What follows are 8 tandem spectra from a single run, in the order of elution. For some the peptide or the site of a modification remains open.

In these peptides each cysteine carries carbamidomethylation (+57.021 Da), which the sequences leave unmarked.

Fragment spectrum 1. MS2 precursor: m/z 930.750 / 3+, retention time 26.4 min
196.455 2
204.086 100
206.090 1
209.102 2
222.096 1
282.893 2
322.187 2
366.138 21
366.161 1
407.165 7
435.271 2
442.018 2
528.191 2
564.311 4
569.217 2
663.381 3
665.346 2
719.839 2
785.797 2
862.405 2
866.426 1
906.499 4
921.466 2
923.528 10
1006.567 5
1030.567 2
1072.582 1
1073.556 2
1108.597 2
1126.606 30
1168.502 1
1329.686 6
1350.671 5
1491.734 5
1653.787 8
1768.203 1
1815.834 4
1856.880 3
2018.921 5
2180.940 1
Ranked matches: not identified
Neutral mass: 2789.228 Da

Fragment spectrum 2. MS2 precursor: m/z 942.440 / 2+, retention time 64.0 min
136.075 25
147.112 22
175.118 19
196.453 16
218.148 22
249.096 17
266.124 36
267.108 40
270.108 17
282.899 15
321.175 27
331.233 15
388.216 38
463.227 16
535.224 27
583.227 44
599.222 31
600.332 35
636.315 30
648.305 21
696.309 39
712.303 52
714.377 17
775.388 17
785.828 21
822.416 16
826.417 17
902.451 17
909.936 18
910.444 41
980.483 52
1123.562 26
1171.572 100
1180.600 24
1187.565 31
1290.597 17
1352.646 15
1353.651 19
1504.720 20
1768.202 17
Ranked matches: no peptide assigned
Neutral mass: 1882.865 Da

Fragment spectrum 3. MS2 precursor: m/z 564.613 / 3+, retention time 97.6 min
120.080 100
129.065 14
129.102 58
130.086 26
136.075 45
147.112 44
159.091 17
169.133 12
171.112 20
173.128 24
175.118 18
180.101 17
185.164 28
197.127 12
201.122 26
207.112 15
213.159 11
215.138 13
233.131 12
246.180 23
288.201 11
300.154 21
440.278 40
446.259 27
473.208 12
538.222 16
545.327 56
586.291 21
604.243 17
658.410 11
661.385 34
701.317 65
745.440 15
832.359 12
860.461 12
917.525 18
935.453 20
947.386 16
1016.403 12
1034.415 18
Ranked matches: not identified
Neutral mass: 1690.817 Da

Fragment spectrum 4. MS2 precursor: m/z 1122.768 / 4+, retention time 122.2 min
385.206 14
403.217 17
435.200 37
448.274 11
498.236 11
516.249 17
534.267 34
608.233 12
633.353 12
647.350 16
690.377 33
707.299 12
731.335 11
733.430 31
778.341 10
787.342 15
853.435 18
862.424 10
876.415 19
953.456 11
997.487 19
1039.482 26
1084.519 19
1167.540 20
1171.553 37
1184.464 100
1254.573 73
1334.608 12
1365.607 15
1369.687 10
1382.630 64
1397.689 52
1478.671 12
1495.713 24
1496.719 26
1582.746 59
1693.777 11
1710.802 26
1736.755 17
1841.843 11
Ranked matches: no peptide assigned
Neutral mass: 4487.043 Da

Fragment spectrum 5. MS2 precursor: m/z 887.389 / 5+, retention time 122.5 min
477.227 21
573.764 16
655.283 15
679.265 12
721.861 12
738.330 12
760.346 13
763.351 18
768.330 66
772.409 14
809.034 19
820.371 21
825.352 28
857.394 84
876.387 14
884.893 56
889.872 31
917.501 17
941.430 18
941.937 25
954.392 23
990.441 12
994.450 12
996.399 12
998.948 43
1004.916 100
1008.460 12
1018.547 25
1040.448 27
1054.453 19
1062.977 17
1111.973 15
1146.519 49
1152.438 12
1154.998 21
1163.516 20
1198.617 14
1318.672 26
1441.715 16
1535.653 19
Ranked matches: no reliable match
Neutral mass: 4431.909 Da

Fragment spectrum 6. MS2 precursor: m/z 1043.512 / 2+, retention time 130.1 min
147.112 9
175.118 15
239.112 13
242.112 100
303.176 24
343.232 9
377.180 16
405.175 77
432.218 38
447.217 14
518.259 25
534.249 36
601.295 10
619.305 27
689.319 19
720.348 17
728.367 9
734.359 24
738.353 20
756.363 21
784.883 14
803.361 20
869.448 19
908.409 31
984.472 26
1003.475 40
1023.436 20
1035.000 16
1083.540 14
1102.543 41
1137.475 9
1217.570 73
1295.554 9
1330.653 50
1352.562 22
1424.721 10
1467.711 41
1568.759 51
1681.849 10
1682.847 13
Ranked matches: no peptide assigned
Neutral mass: 2085.009 Da

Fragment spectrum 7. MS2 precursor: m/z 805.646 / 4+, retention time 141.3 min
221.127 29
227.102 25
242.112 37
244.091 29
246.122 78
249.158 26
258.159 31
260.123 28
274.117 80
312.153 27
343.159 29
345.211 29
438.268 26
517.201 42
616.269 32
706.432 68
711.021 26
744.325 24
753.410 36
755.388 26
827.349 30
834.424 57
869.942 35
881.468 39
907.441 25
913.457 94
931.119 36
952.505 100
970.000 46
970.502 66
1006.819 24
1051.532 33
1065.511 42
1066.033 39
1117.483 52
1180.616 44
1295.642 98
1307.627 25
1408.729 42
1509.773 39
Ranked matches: not identified
Neutral mass: 3218.555 Da

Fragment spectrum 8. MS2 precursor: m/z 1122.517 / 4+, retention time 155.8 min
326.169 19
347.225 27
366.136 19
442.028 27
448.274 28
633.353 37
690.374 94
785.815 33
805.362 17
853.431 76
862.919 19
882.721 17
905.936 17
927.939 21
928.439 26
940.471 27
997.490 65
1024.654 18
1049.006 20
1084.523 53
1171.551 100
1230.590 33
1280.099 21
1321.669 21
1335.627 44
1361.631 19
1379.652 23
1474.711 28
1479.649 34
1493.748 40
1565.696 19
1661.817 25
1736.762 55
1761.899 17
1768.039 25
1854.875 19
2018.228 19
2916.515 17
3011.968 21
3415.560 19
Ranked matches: unidentified
Neutral mass: 4486.039 Da

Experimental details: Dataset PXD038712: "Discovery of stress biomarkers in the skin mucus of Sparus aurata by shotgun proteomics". Sample source (organism): Sparus aurata. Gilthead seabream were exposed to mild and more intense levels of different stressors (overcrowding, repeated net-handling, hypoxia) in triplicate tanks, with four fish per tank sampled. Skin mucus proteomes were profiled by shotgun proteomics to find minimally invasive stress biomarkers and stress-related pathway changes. Sample details: material: skin mucus; treatment: hypoxia. Protein digestion was performed with trypsin. Acquired on Q Exactive.